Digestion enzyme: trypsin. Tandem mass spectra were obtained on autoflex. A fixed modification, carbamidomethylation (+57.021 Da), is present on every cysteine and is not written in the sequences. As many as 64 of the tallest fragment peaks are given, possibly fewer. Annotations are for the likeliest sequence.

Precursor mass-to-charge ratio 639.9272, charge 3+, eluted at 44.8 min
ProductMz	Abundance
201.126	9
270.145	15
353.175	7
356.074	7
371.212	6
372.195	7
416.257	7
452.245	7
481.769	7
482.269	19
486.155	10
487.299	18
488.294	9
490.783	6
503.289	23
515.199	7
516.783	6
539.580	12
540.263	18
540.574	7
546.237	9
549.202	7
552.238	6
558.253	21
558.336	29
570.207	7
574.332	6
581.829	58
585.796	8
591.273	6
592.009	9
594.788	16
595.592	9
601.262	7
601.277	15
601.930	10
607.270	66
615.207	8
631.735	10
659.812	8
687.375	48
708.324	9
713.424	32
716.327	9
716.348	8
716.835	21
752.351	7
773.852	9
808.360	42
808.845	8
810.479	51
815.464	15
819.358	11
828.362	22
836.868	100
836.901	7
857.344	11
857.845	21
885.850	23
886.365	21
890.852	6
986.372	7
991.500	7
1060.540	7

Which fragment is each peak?
416.257 y(3) +QLR; 487.299 y(4) +A; 558.336 y(5) +A; 687.375 y(6) +E; 815.464 y(7) +K; 594.788 y(10)²⁺ +EED; 716.348 y(12)²⁺ +NE; 773.852 y(13)²⁺ +D; 857.344 y(14)²⁺ +S(ph); 885.850 y(15)²⁺ +G; 585.796 y(10)-H2O²⁺; 808.360 y(14)-H3PO4²⁺; 836.868 y(15)-H3PO4²⁺; 631.735 b(11)-H3PO4²⁺; 607.270 precursor-H3PO4³⁺; 857.845 y(14)²⁺+i

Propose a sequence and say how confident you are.
FGS(ph)DNEEEDKEAAQLR
P(correct): 0.99
Alternative assignments: none